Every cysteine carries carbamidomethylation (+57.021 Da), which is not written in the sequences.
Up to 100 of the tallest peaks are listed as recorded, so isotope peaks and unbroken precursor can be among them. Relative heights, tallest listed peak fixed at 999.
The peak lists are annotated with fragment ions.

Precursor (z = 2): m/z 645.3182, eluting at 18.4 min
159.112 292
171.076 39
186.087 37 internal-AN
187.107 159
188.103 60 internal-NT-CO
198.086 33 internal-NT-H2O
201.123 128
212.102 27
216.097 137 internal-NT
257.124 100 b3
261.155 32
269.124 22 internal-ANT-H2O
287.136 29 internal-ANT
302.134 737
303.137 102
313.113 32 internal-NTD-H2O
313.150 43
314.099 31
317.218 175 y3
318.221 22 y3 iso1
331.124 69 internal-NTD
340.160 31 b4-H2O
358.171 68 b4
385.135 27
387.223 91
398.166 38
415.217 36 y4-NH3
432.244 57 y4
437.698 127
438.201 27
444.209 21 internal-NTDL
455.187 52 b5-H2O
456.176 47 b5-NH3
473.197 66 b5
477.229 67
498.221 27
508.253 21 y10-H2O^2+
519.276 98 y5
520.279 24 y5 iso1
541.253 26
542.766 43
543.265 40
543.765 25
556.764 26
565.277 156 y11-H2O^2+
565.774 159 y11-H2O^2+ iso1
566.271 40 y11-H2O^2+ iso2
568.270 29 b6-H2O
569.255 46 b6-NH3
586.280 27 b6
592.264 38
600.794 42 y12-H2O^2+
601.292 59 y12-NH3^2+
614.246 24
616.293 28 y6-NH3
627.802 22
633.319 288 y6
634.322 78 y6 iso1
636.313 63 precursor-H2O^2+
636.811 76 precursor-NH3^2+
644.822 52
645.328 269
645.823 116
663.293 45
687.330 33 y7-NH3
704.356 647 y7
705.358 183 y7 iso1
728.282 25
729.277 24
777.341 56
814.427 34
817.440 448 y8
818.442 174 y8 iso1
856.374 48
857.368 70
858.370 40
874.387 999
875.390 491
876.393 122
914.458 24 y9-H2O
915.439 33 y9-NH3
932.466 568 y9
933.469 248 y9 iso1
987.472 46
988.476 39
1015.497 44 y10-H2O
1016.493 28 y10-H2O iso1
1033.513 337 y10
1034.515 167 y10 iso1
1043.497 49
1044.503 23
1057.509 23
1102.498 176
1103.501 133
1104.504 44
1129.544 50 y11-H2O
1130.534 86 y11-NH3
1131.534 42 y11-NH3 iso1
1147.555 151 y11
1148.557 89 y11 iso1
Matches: {"AANTDLANSDGLK": "very high, 99%"}
Chemical formula: C52H88N16O22
Calculated monoisotopic mass: 1288.6259 Da
Error: -3.1 ppm
Explained intensity: 52%
Backbone bonds with an ion: 9 of 12
Taxon: Saccharomyces cerevisiae
Cleavage: one end was not made by the enzyme

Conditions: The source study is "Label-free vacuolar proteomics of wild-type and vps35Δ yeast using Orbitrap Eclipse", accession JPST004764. Sample organism: Saccharomyces cerevisiae. Digestion was done with trypsin. Precursors were fragmented using HCD; instrument: Orbitrap Eclipse.